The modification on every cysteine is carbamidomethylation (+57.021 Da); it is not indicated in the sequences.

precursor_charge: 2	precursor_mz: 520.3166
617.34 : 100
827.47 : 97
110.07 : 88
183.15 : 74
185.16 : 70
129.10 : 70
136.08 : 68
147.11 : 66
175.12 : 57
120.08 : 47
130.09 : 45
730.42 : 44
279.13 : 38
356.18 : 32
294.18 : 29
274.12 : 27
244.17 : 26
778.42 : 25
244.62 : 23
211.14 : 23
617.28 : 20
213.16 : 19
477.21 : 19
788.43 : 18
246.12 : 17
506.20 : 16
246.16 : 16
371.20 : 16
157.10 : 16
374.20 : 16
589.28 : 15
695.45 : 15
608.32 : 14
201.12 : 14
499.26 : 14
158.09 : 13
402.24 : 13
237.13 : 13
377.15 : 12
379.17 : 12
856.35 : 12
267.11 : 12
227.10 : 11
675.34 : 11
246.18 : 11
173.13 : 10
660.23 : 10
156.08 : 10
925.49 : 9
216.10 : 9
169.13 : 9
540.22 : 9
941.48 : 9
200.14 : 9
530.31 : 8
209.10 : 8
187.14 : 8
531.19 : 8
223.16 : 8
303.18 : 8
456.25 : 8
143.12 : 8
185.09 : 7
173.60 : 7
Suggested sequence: IVPLSQVQR (0.99)
Calculated monoisotopic mass: 1038.6186 Da; Share of listed intensity explained: 27%; Measured neutral mass: 1038.619 Da
Fragment annotation: {"y1-NH3": 158.09, "y1": 175.12, "a2": 185.16, "b2": 213.16, "y2": 303.18, "y3": 402.24, "y4": 530.31, "y5": 617.34, "y6": 730.42, "y7": 827.47}

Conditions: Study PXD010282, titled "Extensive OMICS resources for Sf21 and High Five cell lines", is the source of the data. The study covers Spodoptera frugiperda and Trichoplusia ni. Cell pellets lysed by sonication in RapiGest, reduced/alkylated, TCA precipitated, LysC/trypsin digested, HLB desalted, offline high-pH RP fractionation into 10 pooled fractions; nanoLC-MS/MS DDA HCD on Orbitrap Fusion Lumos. Sample details: strain: Sf21; material: cells; extract: tryptic peptides, high pH reversed-phase prefractionated; method: MaxQuant Andromeda peak list, HCD FTMS. The proteins underwent trypsin digestion. The software merged each recognised isotope cluster into one peak at charge 1.